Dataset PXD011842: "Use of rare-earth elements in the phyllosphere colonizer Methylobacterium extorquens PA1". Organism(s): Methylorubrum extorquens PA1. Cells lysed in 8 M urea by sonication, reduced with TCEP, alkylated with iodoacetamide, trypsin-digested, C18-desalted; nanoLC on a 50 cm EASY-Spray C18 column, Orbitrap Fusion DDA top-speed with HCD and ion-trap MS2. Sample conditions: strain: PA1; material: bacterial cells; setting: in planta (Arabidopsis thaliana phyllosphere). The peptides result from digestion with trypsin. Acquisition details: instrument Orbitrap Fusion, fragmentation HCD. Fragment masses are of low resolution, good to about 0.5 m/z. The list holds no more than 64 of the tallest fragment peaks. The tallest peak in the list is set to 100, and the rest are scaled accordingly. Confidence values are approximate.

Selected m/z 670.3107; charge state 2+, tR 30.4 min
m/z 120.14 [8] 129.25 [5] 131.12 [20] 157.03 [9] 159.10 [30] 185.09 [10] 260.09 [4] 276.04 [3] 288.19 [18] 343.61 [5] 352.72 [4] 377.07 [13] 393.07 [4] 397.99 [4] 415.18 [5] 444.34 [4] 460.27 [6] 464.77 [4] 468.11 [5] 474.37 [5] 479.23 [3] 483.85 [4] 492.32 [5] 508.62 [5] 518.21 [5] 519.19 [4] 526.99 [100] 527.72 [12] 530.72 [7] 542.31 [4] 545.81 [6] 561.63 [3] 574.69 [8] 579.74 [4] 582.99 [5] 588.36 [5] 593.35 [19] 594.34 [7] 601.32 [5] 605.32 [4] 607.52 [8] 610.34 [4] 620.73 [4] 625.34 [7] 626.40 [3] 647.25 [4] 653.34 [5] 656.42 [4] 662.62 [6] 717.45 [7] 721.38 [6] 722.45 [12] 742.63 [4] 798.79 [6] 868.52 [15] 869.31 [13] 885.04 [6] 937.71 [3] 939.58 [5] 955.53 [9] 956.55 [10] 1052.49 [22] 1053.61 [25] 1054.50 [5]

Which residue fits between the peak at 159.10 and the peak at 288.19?
Taking the difference yields 129.09, in agreement with glutamate (E), residue mass 129.04.

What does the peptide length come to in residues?
Number of residues: 12.

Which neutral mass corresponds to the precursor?
Result 1338.607 Da; calc: (m/z − 1.00728) × 2.

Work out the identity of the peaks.
377.07 y3; 492.32 y4; 593.35 y5; 721.38 y6; 868.52 y7; 955.53 y8; 1052.49 y9; 526.99 y9(2+); 159.10 b2; 288.19 b3; 474.37 y4-18; 601.32 b6-18; 131.12 a2; 260.09 a3; 444.34 a5; 120.14 immonium F; 594.34 y5 13C

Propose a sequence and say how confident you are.
SAEPSFQTDTTR [99%]

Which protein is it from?
Type 1 glutamine amidotransferase domain-containing protein (KEC54_25190, A0AAX3WDL7), residues 57 to 68 (other genes whose proteins hold it: 2).

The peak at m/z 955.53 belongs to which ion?
The peak at m/z 955.53 is the ion y8, which here means the last 8 residues (SFQTDTTR), charge 1+.